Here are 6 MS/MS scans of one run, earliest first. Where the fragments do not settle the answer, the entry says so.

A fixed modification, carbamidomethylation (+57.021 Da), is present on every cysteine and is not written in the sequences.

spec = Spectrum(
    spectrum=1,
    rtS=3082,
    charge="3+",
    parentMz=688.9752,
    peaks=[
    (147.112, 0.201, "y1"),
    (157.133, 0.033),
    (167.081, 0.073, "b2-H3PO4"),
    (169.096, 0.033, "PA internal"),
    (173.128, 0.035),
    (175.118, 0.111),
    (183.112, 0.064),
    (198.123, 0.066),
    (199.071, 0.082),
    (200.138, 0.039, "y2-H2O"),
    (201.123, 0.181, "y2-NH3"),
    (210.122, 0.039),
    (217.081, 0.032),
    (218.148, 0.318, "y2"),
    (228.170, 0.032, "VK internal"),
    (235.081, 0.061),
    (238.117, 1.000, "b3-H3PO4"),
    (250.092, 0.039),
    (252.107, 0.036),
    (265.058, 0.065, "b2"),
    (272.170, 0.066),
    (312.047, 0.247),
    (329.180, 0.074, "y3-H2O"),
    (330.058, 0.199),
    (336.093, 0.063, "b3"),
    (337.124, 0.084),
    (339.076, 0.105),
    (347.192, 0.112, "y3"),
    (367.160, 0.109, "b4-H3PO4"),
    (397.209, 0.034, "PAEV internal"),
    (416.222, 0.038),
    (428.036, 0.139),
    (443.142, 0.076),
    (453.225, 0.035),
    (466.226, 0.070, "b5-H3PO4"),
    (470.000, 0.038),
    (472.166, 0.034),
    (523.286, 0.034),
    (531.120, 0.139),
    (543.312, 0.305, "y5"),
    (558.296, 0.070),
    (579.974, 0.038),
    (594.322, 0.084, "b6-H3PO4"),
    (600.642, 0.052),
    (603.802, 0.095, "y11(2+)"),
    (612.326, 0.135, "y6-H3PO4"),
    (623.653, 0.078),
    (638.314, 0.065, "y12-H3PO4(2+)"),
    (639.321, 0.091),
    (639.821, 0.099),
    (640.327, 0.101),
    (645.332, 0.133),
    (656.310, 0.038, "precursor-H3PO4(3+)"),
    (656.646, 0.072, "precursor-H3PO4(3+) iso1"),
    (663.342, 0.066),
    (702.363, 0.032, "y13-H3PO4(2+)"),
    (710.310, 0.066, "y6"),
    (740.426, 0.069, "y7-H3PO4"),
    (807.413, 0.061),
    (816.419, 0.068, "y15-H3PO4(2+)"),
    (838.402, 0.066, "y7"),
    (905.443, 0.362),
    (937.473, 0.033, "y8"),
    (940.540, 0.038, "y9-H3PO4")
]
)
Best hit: S(+79.97)PAEVKS(+79.97)PATVKS(+79.97)PVEAK, 0.95
PTMs: phosphorylation on S1, phosphorylation on S7 and phosphorylation on S13
Molecular formula: C80H140N21O36P3
Precursor error: +2.7 ppm
Bonds covered: 10 of 17
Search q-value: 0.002

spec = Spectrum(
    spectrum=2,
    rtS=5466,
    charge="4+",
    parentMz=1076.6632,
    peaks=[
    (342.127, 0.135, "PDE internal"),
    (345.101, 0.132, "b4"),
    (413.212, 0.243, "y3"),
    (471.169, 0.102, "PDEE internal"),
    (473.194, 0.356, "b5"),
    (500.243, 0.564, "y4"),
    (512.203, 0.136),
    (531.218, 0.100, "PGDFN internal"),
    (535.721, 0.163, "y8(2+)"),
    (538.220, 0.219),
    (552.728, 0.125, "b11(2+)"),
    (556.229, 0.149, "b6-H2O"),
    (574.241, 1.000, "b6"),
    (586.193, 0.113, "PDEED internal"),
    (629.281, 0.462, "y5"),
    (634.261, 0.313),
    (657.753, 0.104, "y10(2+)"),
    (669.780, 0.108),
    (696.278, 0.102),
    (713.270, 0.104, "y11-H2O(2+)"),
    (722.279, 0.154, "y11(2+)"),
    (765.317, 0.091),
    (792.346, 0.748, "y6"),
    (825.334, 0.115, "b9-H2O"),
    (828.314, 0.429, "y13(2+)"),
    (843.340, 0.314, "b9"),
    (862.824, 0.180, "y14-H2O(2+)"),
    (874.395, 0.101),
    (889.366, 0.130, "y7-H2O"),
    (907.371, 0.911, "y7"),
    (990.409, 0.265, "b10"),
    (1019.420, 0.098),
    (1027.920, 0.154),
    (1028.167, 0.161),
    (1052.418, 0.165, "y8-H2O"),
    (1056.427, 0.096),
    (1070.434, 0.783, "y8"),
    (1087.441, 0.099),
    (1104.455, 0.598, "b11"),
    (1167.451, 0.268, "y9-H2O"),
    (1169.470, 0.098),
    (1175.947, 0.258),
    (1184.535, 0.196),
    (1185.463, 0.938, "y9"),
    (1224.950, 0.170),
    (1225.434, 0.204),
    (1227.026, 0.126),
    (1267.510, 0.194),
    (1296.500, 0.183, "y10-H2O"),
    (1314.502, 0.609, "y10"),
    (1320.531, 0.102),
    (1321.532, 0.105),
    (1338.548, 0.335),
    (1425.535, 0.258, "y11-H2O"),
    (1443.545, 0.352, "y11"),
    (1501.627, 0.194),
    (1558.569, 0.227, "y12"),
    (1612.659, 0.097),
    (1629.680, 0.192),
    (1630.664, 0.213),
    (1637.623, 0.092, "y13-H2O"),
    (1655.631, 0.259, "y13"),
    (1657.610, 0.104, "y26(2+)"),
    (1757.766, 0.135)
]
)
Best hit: DN(+0.98)GGKTPGDFNY(+79.97)AY(+79.97)QKPESTTESPDEEDYDYESHEK, 0.90
PTMs: deamidation on N2, phosphorylation on Y12 and phosphorylation on Y14
Molecular formula: C177H249N43O79P2
Precursor error: -0.6 ppm
Bonds covered: 17 of 35

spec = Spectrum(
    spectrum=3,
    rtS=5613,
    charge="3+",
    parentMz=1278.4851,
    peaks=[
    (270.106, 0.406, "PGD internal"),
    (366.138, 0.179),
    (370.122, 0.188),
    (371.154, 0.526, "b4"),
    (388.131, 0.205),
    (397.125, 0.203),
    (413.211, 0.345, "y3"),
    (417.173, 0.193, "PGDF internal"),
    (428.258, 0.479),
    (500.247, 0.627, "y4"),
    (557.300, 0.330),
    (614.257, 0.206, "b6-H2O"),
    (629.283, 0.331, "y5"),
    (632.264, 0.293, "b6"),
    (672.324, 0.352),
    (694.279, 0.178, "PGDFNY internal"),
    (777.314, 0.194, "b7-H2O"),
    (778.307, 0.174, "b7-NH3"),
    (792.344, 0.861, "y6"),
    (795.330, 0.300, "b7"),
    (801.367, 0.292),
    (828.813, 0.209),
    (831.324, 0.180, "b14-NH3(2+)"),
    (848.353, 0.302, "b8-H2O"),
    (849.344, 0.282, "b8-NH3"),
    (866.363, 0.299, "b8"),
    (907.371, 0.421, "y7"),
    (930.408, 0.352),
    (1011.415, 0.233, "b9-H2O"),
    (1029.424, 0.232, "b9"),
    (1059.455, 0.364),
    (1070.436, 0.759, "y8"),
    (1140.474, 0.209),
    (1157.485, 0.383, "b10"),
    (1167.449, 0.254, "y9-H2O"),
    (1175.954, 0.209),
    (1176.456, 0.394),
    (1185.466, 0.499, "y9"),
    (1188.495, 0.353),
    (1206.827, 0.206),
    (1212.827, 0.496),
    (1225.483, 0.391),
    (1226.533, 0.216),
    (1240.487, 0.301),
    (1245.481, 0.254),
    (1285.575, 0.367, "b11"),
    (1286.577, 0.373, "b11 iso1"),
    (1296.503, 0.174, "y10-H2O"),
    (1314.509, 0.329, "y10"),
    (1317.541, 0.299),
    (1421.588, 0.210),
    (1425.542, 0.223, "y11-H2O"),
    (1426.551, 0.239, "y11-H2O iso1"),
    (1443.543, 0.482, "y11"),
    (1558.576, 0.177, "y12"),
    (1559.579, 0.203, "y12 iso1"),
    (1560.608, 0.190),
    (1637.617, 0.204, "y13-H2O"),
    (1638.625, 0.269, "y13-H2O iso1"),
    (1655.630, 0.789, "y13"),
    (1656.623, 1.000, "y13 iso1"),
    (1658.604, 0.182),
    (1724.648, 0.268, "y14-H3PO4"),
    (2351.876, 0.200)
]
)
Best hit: TPGDFNYAYQKPES(+79.97)TTES(+79.97)PDEEDYDYESHEK via the M+2 peak, 0.50; else TPGDFNYAYQKPEST(+79.97)TES(+79.97)PDEEDYDYESHEK via the M+2 peak, 0.25; else TPGDFNYAYQKPESTT(+79.97)ES(+79.97)PDEEDYDYESHEK via the M+2 peak, 0.20
Localization is not certain.

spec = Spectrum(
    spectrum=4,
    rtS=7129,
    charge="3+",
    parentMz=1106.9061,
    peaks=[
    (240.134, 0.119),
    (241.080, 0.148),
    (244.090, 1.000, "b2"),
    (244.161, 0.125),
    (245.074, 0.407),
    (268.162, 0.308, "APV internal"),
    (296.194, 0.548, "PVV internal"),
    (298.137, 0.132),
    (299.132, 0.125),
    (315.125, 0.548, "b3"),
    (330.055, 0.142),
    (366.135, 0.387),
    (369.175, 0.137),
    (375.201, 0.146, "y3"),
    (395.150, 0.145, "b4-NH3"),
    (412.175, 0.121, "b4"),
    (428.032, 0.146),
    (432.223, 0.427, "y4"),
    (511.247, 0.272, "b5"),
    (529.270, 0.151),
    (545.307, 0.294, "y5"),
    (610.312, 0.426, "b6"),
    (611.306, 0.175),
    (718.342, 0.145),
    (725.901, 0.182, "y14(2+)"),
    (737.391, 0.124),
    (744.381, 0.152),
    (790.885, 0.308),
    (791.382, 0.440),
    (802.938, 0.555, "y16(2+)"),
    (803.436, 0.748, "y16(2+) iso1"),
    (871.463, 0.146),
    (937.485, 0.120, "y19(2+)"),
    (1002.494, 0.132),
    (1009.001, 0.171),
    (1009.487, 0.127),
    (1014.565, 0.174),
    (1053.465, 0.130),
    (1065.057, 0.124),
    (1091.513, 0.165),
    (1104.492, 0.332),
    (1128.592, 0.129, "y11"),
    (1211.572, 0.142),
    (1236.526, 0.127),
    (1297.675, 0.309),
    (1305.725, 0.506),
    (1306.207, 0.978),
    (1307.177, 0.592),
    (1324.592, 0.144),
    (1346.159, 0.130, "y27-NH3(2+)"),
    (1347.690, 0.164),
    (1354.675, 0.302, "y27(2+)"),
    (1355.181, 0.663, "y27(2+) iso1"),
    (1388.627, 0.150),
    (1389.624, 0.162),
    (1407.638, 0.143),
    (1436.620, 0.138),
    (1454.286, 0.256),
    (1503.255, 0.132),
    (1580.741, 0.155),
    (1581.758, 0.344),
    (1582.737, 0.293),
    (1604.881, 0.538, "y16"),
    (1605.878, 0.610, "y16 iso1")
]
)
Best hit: DQAPVVPGSLKGQS(+79.97)PTAPGPPKDQGAVLLGPMK via the M+1 peak, 0.60; else DQAPVVPGS(+79.97)LKGQSPTAPGPPKDQGAVLLGPMK via the M+1 peak, 0.25
Localization is not certain.

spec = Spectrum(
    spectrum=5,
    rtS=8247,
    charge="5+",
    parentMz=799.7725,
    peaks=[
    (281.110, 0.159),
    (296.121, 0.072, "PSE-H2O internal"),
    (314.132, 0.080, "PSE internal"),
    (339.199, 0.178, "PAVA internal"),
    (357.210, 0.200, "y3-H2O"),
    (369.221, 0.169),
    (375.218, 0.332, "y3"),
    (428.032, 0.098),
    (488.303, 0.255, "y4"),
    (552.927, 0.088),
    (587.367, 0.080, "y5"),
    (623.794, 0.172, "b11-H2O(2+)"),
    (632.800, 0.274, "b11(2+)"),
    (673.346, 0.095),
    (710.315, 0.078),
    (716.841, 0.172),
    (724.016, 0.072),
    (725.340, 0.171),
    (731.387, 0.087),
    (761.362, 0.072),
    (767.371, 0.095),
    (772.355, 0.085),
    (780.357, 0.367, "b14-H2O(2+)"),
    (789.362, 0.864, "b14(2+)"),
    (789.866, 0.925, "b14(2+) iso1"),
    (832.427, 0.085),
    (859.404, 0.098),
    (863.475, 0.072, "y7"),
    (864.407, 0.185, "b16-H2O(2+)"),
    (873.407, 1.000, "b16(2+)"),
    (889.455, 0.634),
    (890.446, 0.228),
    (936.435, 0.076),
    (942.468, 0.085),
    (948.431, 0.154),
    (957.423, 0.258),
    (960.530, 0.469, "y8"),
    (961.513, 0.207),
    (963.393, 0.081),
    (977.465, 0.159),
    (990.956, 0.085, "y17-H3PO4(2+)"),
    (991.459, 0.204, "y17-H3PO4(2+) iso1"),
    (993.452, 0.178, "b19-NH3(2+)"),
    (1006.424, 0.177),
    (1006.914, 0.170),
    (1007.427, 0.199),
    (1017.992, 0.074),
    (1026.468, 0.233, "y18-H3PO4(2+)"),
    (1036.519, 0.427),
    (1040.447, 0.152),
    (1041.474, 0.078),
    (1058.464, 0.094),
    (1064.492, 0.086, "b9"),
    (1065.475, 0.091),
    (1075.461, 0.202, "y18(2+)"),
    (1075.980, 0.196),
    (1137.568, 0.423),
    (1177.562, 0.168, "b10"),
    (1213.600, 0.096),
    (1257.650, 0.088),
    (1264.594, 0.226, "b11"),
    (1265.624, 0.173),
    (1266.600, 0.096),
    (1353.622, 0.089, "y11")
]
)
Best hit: KAEHICTHSLSPSEPAVASVEKDS(+79.97)PES(+79.97)PFEVIIDK via the M+1 peak, 0.75; else KAEHICTHSLSPSEPAVAS(+79.97)VEKDSPES(+79.97)PFEVIIDK via the M+1 peak, 0.15
Localization is not certain.

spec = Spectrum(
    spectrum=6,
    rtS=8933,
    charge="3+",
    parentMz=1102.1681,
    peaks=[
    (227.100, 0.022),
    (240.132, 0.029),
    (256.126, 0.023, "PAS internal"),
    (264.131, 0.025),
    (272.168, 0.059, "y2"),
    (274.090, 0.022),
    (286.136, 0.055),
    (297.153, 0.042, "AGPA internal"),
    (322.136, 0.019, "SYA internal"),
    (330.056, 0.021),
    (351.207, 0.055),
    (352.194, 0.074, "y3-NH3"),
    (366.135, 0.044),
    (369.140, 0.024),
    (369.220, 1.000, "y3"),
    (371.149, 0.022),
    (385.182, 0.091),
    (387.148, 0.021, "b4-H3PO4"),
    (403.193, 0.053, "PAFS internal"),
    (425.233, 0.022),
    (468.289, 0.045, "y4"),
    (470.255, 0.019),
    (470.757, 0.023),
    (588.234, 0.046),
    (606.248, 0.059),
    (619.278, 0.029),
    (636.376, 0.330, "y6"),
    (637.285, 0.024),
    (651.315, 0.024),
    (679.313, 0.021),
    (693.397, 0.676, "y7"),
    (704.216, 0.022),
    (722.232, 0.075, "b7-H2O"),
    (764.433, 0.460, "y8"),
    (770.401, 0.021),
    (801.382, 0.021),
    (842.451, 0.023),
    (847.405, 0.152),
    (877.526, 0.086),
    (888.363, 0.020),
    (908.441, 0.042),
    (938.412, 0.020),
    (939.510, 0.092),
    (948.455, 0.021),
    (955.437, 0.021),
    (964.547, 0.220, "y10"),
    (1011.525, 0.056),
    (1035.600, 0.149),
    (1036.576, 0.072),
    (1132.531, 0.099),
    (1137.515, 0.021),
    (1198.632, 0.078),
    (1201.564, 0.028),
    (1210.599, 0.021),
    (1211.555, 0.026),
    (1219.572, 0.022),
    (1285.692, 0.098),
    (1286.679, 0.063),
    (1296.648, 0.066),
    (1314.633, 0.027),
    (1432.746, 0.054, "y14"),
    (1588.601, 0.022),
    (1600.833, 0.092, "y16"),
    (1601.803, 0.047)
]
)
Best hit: ETSS(+79.97)PASPQNLQSDT(+79.97)PAFSYASLAGPAVPPR via the M+1 peak, 0.30; else ETSS(+79.97)PAS(+79.97)PQNLQSDTPAFSYASLAGPAVPPR via the M+1 peak, 0.20; else ETSSPAS(+79.97)PQNLQSDT(+79.97)PAFSYASLAGPAVPPR via the M+1 peak, 0.10; else ETS(+79.97)SPASPQNLQSDT(+79.97)PAFSYASLAGPAVPPR via the M+1 peak, 0.10
Localization is not certain.

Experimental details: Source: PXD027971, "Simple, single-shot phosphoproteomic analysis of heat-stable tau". Species listed for the study: Macaca mulatta and Rattus norvegicus. The study develops an antibody-free, single-shot LC-MS/MS method to profile phosphorylation across the whole heat-stable tau protein, first in young versus aged rat frontal cortex and then in rhesus macaque prefrontal cortex. Macaques of different ages, young (<18 years) and aged (>18 years), including an aged animal with known low tau phosphorylation, were analysed. Each sample was run as total lysate and after TiO2 phosphopeptide enrichment, using either DTT or TCEP reduction. The proteins had been digested by trypsin. Acquisition instrument: Q Exactive.